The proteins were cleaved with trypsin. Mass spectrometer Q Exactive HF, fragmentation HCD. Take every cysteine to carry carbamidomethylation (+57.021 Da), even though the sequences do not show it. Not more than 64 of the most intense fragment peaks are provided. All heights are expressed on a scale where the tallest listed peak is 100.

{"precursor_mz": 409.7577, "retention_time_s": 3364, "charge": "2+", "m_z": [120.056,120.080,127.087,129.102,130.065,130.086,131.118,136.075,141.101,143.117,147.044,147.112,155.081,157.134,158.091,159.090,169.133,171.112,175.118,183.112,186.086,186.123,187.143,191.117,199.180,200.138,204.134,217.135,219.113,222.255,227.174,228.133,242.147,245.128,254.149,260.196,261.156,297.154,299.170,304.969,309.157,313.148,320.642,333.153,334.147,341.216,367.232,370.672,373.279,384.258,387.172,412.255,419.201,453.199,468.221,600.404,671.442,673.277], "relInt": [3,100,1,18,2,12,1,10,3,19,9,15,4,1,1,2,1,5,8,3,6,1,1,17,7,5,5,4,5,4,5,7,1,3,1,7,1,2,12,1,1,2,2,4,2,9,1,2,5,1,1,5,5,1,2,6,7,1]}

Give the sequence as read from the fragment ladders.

Given a precursor m/z of 409.7577 and a charge of 2+, the neutral mass equals 817.501 Da.

y series | from C-terminus | start H2O + H+ (19.018):
y1 147.112: +128.094 = K
y2 260.196: +113.084 = L/I
y3 373.279: +113.083 = L/I
y5 600.404: +227.125 = tentatively A + R, or L/I + N, or Q + V, order unknown
y6 671.442: +71.038 = A
How far from the last y ion to MH+? 147.07 = F

b series read N-terminus first; origin at a proton (1.007):
b2 219.113: +218.106 = tentatively A + F, order unknown
b3 333.153: +114.040 = N

Across the two ladders, b 333.153 to the complement of y 373.279: 113.08 = L/I

Matched to FANLLIK, 817.506 Da calc. The masses do not tell L from I, so that choice is not read from the ladders.

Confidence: near certain
Peak annotations: 120.080: imm. F, 129.102: y1-H2O, 130.086: y1-NH3, 147.112: y1, 158.091: internal AN-CO, 186.086: internal AN, 191.117: a2, 199.180: internal LL-CO, 200.138: internal NL-CO, 219.113: b2, 227.174: internal LL, 228.133: internal NL, 260.196: y2, 299.170: internal ANL, 333.153: b3, 341.216: internal NLL, 373.279: y3, 412.255: internal ANLL, 600.404: y5, 671.442: y6